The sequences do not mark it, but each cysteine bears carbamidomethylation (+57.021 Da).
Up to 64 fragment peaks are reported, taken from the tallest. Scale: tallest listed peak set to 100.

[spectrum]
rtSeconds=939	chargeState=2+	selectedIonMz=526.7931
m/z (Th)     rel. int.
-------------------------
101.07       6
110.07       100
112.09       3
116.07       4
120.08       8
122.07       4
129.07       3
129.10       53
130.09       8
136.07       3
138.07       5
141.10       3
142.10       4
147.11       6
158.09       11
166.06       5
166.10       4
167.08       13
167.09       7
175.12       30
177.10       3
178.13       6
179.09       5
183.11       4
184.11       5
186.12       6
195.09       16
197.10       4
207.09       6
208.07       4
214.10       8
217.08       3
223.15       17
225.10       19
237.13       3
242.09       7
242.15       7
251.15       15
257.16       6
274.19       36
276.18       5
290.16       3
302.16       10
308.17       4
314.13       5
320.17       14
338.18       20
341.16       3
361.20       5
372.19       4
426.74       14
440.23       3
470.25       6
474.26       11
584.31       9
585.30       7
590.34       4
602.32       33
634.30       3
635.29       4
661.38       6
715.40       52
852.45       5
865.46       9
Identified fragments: 101.07 is imm. Q; 110.07 is imm. H; 112.09 is imm. R-NH3; 158.09 is y1-NH3; 175.12 is y1; 183.11 is b2-H2O; 197.10 is internal SH-CO; 207.09 is internal SH-H2O; 223.15 is internal HL-CO; 225.10 is internal SH; 242.15 is internal LQ; 251.15 is internal HL; 257.16 is y2-NH3; 274.19 is y2; 320.17 is b3-H2O; 338.18 is b3; 426.74 is y7(2+); 470.25 is y8(2+); 474.26 is y4; 584.31 is y5-H2O; 585.30 is y5-NH3; 602.32 is y5; 715.40 is y6; 852.45 is y7
Best candidate: LSHLQAEVR [0.99]
PTMs: none; Precursor error: -5.5 ppm; Backbone bonds with an ion: 7 of 8; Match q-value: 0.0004; Source protein: Peptide chain release factor 2 (prfB, Q53915); Protein positions: 59-67; Order not shown by the fragments: A6-E7

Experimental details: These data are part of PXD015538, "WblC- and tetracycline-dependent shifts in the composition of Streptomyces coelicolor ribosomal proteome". Species: Streptomyces coelicolor A3(2). Digestion of the proteins employed trypsin. Which instrument and fragmentation? Q Exactive and HCD.